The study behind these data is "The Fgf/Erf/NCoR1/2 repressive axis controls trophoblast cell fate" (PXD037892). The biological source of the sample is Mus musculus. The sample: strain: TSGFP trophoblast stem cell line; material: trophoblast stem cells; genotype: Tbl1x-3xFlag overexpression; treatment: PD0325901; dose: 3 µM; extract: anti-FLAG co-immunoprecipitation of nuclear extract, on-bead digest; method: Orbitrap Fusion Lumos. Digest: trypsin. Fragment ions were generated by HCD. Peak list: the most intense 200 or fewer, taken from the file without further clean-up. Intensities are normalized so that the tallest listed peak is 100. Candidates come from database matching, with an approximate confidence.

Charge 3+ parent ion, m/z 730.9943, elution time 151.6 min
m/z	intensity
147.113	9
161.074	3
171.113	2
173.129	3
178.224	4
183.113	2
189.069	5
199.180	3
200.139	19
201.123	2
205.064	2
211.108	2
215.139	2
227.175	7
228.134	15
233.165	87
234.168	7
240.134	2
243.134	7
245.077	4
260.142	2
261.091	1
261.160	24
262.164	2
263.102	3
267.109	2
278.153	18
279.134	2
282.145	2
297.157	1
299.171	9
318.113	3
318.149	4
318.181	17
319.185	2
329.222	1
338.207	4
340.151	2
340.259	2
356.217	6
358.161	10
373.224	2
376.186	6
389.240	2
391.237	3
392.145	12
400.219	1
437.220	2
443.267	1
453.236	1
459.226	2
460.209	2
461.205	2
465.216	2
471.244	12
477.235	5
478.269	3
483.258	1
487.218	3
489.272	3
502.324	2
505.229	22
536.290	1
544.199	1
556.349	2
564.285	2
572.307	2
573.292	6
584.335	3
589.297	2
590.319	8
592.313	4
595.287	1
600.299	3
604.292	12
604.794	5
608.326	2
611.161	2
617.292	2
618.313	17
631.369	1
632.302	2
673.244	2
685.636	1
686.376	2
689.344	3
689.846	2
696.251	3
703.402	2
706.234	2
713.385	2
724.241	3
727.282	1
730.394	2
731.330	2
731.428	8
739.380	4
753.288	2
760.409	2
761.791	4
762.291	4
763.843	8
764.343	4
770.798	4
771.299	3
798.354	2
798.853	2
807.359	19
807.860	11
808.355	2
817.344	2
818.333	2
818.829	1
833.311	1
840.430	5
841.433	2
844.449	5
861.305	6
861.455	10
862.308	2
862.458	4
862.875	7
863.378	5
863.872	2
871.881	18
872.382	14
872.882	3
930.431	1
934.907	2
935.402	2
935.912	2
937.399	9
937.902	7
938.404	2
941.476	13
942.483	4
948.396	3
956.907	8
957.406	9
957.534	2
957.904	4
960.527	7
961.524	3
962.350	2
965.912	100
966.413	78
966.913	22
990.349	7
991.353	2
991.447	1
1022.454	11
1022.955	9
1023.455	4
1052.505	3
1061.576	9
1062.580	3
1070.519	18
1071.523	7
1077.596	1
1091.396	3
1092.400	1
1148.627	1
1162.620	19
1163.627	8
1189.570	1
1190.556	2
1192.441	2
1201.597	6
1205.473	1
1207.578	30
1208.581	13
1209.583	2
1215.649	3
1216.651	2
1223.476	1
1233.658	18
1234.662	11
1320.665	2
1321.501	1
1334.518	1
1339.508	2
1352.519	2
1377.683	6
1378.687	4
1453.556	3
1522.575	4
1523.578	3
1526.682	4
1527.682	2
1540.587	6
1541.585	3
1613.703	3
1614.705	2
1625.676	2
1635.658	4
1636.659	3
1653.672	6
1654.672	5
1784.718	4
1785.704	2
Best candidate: FLGMESC(mmts)GIHETTFNSIMK
Estimated confidence: 99%
Chemical formula: C94H147N23O29S4
Monoisotopic mass: 2189.9618 Da
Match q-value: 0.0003
Assignments: 147.113: y1, 278.153: y2, 391.237: y3, 478.269: y4, 592.313: y5, 739.380: y6, 840.430: y7, 941.476: y8, 471.244: y8²⁺, 1070.519: y9, 1207.578: y10, 604.292: y10²⁺, 1320.665: y11, 1377.683: y12, 689.344: y12²⁺, 1526.682: y13, 763.843: y13²⁺, 1613.703: y14, 807.359: y14²⁺, 871.881: y15²⁺, 937.399: y16²⁺, 965.912: y17²⁺, 1022.454: y18²⁺, 261.160: b2, 318.181: b3, 260.142: y2-H2O, 373.224: y3-H2O, 1052.505: y9-H2O, 1189.570: y10-H2O, 1190.556: y10-NH3, 595.287: y10-H2O²⁺, 798.354: y14-H2O²⁺, 798.853: y14-NH3²⁺, 862.875: y15-H2O²⁺, 956.907: y17-H2O²⁺, 233.165: a2, 161.074: internal-GM-CO, 171.113: internal-LG, 173.129: internal-SI-CO, 183.113: internal-SI-H2O, 189.069: internal-GM, 201.123: internal-SI, 261.091: internal-ME, 267.109: internal-HE, 318.113: internal-GME, 234.168: a2 iso1, 262.164: b2 iso1, 319.185: b3 iso1, 604.794: y10²⁺ iso1, 689.846: y12²⁺ iso1, 764.343: y13²⁺ iso1, 807.860: y14²⁺ iso1, 808.355: y14²⁺ iso2, 841.433: y7 iso1, 863.378: y15-H2O²⁺ iso1, 863.872: y15-H2O²⁺ iso2, 872.382: y15²⁺ iso1, 872.882: y15²⁺ iso2, 937.902: y16²⁺ iso1, 938.404: y16²⁺ iso2, 942.483: y8 iso1, 957.406: y17-H2O²⁺ iso1, 957.904: y17-H2O²⁺ iso2, 966.413: y17²⁺ iso1, 966.913: y17²⁺ iso2, 1022.955: y18²⁺ iso1, 1023.455: y18²⁺ iso2, 1071.523: y9 iso1, 1208.581: y10 iso1, 1209.583: y10 iso2, 1378.687: y12 iso1, 1527.682: y13 iso1, 1614.705: y14 iso1